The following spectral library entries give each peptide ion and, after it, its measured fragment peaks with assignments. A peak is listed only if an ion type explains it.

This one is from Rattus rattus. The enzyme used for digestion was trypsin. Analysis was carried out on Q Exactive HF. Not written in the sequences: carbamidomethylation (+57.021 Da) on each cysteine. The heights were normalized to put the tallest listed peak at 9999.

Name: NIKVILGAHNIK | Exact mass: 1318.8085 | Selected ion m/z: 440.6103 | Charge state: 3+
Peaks
moz:110.072 | intensity:4572 | ion:imm. H
moz:129.102 | intensity:9999 | ion:y1-H2O
moz:130.087 | intensity:2057 | ion:y1-NH3
moz:147.112 | intensity:2553 | ion:y1
moz:200.139 | intensity:6088 | ion:a2
moz:228.135 | intensity:1188 | ion:b2
moz:252.109 | intensity:1222 | ion:internal HN
moz:260.196 | intensity:906 | ion:y2
moz:266.124 | intensity:995 | ion:internal GAH
moz:320.180 | intensity:851 | ion:y6²⁺
moz:323.143 | intensity:745 | ion:internal AHN
moz:341.257 | intensity:693 | ion:internal IKV
moz:356.232 | intensity:756 | ion:b3
moz:374.239 | intensity:1659 | ion:y3
moz:380.169 | intensity:2571 | ion:internal GAHN
moz:455.298 | intensity:2218 | ion:b4
moz:582.334 | intensity:1030 | ion:y5
moz:639.357 | intensity:2812 | ion:y6
moz:752.439 | intensity:979 | ion:y7
Probability: 99%

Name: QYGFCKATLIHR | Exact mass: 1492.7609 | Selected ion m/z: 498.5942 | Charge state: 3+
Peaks
moz:110.072 | intensity:4607 | ion:imm. H
moz:120.081 | intensity:9999 | ion:imm. F
moz:133.043 | intensity:4428 | ion:imm. C(cam)
moz:136.076 | intensity:6645 | ion:imm. Y
moz:158.092 | intensity:774 | ion:y1-NH3
moz:175.119 | intensity:7441 | ion:y1
moz:251.151 | intensity:961 | ion:internal IH
moz:264.134 | intensity:1168 | ion:a2
moz:274.119 | intensity:2131 | ion:b2-H2O
moz:275.100 | intensity:1196 | ion:b2-NH3
moz:289.132 | intensity:2451 | ion:internal CK
moz:295.151 | intensity:1829 | ion:y2-NH3
moz:312.177 | intensity:4107 | ion:y2
moz:331.139 | intensity:1094 | ion:b3-H2O
moz:365.127 | intensity:1004 | ion:internal GFC
moz:425.262 | intensity:4058 | ion:y3
moz:478.210 | intensity:939 | ion:b4-H2O
moz:538.346 | intensity:2565 | ion:y4
moz:639.394 | intensity:4655 | ion:y5
moz:692.421 | intensity:803 | ion:y6-H2O
moz:693.410 | intensity:642 | ion:y6-NH3
moz:710.430 | intensity:5214 | ion:y6
moz:838.518 | intensity:1136 | ion:y7
Probability: 99%

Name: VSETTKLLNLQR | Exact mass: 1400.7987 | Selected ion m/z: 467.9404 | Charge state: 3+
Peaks
moz:101.071 | intensity:664 | ion:imm. Q
moz:102.055 | intensity:1586 | ion:imm. E
moz:158.092 | intensity:1049 | ion:y1-NH3
moz:159.113 | intensity:3924 | ion:a2
moz:169.097 | intensity:814 | ion:b2-H2O
moz:175.119 | intensity:4415 | ion:y1
moz:187.108 | intensity:1914 | ion:b2
moz:189.087 | intensity:2855 | ion:internal SE-CO
moz:212.139 | intensity:1111 | ion:internal TK-H2O
moz:217.082 | intensity:3640 | ion:internal SE
moz:228.135 | intensity:689 | ion:internal LN
moz:230.149 | intensity:2652 | ion:internal TK
moz:286.150 | intensity:1323 | ion:y2-NH3
moz:300.118 | intensity:1461 | ion:internal SET-H2O
moz:303.177 | intensity:1589 | ion:y2
moz:318.129 | intensity:658 | ion:internal SET
moz:341.218 | intensity:694 | ion:internal LLN
moz:416.261 | intensity:1640 | ion:y3
moz:442.787 | intensity:1750 | ion:y7²⁺
moz:530.302 | intensity:3948 | ion:y4
moz:543.834 | intensity:710 | ion:y9²⁺
moz:643.388 | intensity:8176 | ion:y5
moz:651.871 | intensity:908 | ion:y11²⁺
moz:756.471 | intensity:9999 | ion:y6
moz:884.564 | intensity:3221 | ion:y7
moz:1086.662 | intensity:1242 | ion:y9
Probability: 99%